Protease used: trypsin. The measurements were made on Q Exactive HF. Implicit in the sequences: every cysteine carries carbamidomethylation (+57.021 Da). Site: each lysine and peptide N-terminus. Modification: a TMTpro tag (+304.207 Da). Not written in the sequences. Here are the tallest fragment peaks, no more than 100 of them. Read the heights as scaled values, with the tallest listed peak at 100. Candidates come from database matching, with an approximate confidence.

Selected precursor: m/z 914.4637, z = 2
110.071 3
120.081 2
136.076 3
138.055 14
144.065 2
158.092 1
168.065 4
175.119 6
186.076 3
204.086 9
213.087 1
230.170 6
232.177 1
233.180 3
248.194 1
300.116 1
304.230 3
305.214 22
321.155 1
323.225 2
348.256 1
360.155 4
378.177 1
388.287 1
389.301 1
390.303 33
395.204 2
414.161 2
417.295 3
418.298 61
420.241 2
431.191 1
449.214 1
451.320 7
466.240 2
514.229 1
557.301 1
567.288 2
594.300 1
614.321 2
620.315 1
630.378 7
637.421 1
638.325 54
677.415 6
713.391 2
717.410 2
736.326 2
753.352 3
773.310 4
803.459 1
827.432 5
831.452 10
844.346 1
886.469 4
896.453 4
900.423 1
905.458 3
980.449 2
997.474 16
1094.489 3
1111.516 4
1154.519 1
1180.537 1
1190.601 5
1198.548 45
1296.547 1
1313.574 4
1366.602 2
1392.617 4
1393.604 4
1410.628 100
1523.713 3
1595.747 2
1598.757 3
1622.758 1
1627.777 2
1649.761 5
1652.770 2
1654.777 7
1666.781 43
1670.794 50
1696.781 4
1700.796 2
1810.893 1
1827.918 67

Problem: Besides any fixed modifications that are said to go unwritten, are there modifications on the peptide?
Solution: The answer is no.

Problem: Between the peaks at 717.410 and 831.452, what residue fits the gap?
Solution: Difference 114.042, in line with asparagine (N) (residue mass 114.043).

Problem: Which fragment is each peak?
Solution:
y1 +R	175.119
y3 +GY	395.204
y4 +A	466.240
y5 +T	567.288
y6 +A	638.325
y7 +D	753.352
y8 +F	900.423
y9 +P	997.474
y10 +N	1111.516
y11 +S	1198.548
y12 +D	1313.574
y13 +P	1410.628
b1 +I	418.298
b3 +PD	630.378
b4 +S	717.410
b5 +N	831.452
b8 +PFD	1190.601
y1-NH3	158.092
y2-NH3	321.155
y3-NH3	378.177
y4-NH3	449.214
y6-H2O	620.315
y7-NH3	736.326
y9-NH3	980.449
y10-NH3	1094.489
y11-H2O	1180.537
y12-NH3	1296.547
y13-H2O	1392.617
y13-NH3	1393.604
a1	390.303
a5	803.459
precursor-H2O^2	905.458
precursor	1827.918
PD internal	213.087
PDS internal	300.116
PFD internal	360.155
PDSN internal	414.161
PFDA internal	431.191
imm F	120.081
imm Y	136.076
cleaved tag	305.214

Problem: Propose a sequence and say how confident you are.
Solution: IPDSNPFDATAGYR
Estimated confidence: 99%

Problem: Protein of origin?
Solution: Rab11 family-interacting protein 2 (Rab11fip2, A0A8I6A8W0), residues 436 to 449; it is shared, with other genes numbering 1.

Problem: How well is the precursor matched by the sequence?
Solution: Calculated m/z 914.4635 implies an error of +0.3 ppm.

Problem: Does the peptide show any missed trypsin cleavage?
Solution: None were missed.